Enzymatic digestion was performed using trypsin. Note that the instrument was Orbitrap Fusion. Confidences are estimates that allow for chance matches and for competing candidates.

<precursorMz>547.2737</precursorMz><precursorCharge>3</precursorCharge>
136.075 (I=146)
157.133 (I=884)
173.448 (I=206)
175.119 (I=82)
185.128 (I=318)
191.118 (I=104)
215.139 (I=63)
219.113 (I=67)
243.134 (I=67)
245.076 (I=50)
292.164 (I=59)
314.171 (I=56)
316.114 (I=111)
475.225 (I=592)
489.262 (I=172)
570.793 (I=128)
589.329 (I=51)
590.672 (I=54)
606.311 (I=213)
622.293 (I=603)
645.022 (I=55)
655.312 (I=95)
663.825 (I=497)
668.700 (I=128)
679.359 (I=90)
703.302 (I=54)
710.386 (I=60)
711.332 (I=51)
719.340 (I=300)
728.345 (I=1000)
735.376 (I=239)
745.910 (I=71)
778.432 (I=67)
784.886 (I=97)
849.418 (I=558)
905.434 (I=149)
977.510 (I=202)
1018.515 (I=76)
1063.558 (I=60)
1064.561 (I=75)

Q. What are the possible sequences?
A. {"ALEDAYKNLFGNER": "almost certain"}

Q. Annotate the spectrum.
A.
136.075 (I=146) imm Y
157.133 (I=884) a2
173.448 (I=206) unknown
175.119 (I=82) y1
185.128 (I=318) b2
191.118 (I=104) unknown
215.139 (I=63) int. LE-CO
219.113 (I=67) unknown
243.134 (I=67) int. LE
245.076 (I=50) int. ED
292.164 (I=59) int. YK
314.171 (I=56) b3
316.114 (I=111) int. EDA
475.225 (I=592) y4
489.262 (I=172) y8++
570.793 (I=128) y9++
589.329 (I=51) unknown
590.672 (I=54) unknown
606.311 (I=213) y10++
622.293 (I=603) y5
645.022 (I=55) unknown
655.312 (I=95) y11-NH3++
663.825 (I=497) y11++
668.700 (I=128) unknown
679.359 (I=90) unknown
703.302 (I=54) unknown
710.386 (I=60) unknown
711.332 (I=51) unknown
719.340 (I=300) y12-H2O++
728.345 (I=1000) y12++
735.376 (I=239) y6
745.910 (I=71) unknown
778.432 (I=67) unknown
784.886 (I=97) y13++
849.418 (I=558) y7
905.434 (I=149) b8
977.510 (I=202) y8
1018.515 (I=76) b9
1063.558 (I=60) unknown
1064.561 (I=75) unknown

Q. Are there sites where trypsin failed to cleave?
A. 1 missed, following K7.